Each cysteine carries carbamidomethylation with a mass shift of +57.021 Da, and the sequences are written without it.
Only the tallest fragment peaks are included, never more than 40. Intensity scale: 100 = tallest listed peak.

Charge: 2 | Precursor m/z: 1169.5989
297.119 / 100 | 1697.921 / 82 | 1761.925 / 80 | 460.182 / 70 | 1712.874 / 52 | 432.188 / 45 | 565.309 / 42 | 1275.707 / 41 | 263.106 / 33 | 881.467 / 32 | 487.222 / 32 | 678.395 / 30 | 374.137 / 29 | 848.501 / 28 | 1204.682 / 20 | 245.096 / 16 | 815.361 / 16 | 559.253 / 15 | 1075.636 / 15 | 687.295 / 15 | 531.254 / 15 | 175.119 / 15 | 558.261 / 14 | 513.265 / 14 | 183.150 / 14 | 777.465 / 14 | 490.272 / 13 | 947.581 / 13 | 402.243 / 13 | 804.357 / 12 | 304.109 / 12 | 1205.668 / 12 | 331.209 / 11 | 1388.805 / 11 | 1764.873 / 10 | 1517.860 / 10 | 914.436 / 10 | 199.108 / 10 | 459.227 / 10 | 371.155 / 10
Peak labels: y1 +R 175.119, y3 +GV 331.209, y4 +A 402.243, y5 +Y 565.309, y6 +I 678.395, y7 +V 777.465, y8 +A 848.501, y9 +V 947.581, y10 +Q 1075.636, y11 +E 1204.682, y12 +A 1275.707, y13 +I 1388.805, y14 +E 1517.860, y16 +PM[+15.9949] 1761.925, y16++ 881.467, y16-CH4SO 1697.921, b3-NH3 297.119, b4-NH3 460.182, b5-H2O 558.261, b5-NH3 559.253, internal PM[+15.9949] 245.096, internal PM[+15.9949]E 374.137, internal PM[+15.9949]EI 487.222
Peptide matches: {"QGQYVPM[+15.9949]EIAEQVAVIYAGVR via the M+1 peak": 0.90}
Mods: oxidation on M7
Formula: C104H165N27O32S
Theoretical neutral mass: 2336.1835 Da
Precursor neutral mass: 2337.183 Da (M+1 peak)
Order not shown by the fragments: Q1-V5, P6-M7, G19-V20

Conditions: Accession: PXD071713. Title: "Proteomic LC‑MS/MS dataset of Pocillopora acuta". Species sampled: Pocillopora acuta. Sample details: material: whole larvae (pool of 10); time: planula larva. Enzyme: trypsin. Recorded with HCD fragmentation (instrument: Q Exactive HF).